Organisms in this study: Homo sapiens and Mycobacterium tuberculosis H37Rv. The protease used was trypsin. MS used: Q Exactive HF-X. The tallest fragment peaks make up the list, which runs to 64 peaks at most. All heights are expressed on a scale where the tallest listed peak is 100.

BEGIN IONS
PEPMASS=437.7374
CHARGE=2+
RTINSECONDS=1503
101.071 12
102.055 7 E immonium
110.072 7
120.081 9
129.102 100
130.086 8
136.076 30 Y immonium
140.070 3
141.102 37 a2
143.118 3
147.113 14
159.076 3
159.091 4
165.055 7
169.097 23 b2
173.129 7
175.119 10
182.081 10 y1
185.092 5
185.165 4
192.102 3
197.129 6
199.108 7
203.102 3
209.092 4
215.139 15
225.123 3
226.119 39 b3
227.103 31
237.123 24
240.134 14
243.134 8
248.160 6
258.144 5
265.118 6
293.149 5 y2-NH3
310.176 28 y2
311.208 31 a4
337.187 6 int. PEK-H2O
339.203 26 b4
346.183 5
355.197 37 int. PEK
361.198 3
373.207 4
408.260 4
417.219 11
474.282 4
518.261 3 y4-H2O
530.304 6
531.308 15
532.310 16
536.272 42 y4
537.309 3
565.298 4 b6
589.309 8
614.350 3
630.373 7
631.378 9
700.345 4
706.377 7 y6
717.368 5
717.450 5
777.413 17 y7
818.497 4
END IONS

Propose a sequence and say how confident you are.
PAGLPEKY
Assignment confidence: confident

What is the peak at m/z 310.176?
The ion y2 accounts for m/z 310.176: the last 2 residues (KY), charge 1+.